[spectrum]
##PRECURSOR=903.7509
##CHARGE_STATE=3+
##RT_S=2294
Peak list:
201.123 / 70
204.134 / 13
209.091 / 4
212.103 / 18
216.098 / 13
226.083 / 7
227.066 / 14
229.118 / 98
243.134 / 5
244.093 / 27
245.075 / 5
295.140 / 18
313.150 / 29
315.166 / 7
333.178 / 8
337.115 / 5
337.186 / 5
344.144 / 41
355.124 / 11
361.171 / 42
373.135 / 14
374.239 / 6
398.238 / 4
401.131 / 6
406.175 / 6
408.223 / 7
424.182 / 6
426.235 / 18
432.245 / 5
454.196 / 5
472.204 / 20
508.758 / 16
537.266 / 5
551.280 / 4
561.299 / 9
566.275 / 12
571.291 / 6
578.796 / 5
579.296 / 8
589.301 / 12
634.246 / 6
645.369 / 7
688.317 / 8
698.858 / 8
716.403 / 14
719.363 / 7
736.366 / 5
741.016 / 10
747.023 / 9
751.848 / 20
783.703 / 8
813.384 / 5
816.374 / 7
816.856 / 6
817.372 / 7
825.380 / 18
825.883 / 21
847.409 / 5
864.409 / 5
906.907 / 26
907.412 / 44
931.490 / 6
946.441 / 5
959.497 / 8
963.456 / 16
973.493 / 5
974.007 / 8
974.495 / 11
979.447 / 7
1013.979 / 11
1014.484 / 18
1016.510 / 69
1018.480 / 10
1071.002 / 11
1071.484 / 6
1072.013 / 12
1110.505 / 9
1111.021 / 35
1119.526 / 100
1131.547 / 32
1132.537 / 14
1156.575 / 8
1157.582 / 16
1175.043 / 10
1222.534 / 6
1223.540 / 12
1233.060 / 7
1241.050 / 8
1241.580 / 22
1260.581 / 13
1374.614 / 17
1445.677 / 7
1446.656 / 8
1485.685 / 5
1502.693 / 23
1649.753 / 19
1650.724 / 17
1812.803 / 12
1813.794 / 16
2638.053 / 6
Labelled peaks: y2+ +GK = 204.134 | y3+ +E = 333.178 | y4+ +V = 432.245 | y6+ +GR = 645.369 | y7+ +A = 716.403 | y9+ +NE = 959.497 | y10+ +G = 1016.510 | y10++ = 508.758 | y11+ +N(+0.98) = 1131.547 | y11++ = 566.275 | y12+ +E = 1260.581 | y13+ +N = 1374.614 | y14+ +A = 1445.677 | y15+ +G = 1502.693 | y15++ = 751.848 | y16+ +F = 1649.753 | y16++ = 825.380 | y17+ +Y = 1812.803 | y17++ = 906.907 | y18++ +L = 963.456 | y19++ +T = 1013.979 | y20++ +N = 1071.002 | y21++ +P = 1119.526 | y23++ +DQ = 1241.050 | b2+ +VE = 229.118 | b3+ +D = 344.144 | b4+ +Q = 472.204 | y3-H2O+ = 315.166 | y15-NH3+ = 1485.685 | y16-H2O++ = 816.374 | y16-NH3++ = 816.856 | y21-H2O++ = 1110.505 | y21-NH3++ = 1111.021 | y22-NH3++ = 1175.043 | b4-H2O+ = 454.196 | a2+ = 201.123 | internal-PN = 212.103 | internal-NT = 216.098 | internal-ED-H2O = 227.066 | internal-DQ = 244.093 | internal-ED = 245.075 | internal-PNT-H2O = 295.140 | internal-PNT = 313.150 | internal-EDQ-H2O = 355.124 | internal-EDQ = 373.135 | internal-PNTL = 426.235 | internal-PNTLY = 589.301 | internal-PNTLYF = 736.366 | y16++ M+1 = 825.883 | y17++ M+1 = 907.412 | y19++ M+1 = 1014.484 | y17+ M+1 = 1813.794
Peptide: VEDQPNTLYFGANEN(+0.98)GNEAGRVEGK
Assignment confidence: very strong
Molecular formula: C114H173N33O44
Calculated mass: 2708.2314 Da
Precursor error: -0.2 ppm
Intensity explained: 73%
Protein match: Pro-resilin-like (LOC103506880, A0A1S3CX47)
Species: Diaphorina citri
Observed mass: 2708.231 Da
Residues the ladder does not order: V1-E2, N17-E18, G20-R21, G24-K25

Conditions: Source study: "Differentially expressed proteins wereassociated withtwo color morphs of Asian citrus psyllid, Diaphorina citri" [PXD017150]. The sample originates from Diaphorina citri. Whole psyllids cryoground, TCA/acetone precipitation, urea/TEAB resuspension, DTT reduction, MMTS alkylation, trypsin digestion, MCX SPE cleanup; LC-MS/MS on a Q Exactive. enzyme=trypsin. The mass spectrometer was Q Exactive.